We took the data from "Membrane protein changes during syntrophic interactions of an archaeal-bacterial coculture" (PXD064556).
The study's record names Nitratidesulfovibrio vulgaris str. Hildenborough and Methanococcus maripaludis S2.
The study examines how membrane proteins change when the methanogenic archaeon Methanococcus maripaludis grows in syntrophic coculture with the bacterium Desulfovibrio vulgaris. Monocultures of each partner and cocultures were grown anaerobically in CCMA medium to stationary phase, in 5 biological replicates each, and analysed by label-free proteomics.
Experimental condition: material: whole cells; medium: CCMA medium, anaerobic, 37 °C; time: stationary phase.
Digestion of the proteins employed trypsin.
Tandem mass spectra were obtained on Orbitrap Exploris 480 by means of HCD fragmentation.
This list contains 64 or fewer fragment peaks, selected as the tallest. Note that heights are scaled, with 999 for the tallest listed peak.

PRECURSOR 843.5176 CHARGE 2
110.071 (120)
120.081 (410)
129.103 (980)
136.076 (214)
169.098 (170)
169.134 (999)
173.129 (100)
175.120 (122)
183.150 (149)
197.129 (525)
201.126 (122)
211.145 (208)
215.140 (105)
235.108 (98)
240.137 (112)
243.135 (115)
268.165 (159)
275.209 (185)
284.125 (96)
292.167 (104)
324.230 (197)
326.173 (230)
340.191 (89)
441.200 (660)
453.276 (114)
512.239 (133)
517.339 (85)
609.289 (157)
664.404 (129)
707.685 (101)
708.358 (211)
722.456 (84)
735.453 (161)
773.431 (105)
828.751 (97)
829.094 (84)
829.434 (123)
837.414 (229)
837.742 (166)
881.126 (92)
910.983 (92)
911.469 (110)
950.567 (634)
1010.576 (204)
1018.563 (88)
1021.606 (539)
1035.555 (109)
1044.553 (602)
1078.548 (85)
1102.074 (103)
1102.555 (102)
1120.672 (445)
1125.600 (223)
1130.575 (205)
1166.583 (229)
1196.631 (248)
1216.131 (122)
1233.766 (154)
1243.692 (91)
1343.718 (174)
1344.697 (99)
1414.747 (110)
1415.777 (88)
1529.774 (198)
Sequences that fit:
- ELPLLVAPLLLMHAR - confident, 98%
PTMs: none | Calculated mass: 1685.0062 Da | Error: +8.6 ppm | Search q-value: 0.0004 | Taxon: Nitratidesulfovibrio vulgaris | Neutral mass: 1685.021 Da
Peaks accounted for: y8 = 950.57 | y9 = 1021.61 | y10 = 1120.67 | y11 = 1233.77 | y1 = 175.12 | immonium H = 110.07 | b2 = 243.14 | b4 = 453.28 | a2 = 215.14 | b3 = 340.19 | y13++ = 722.46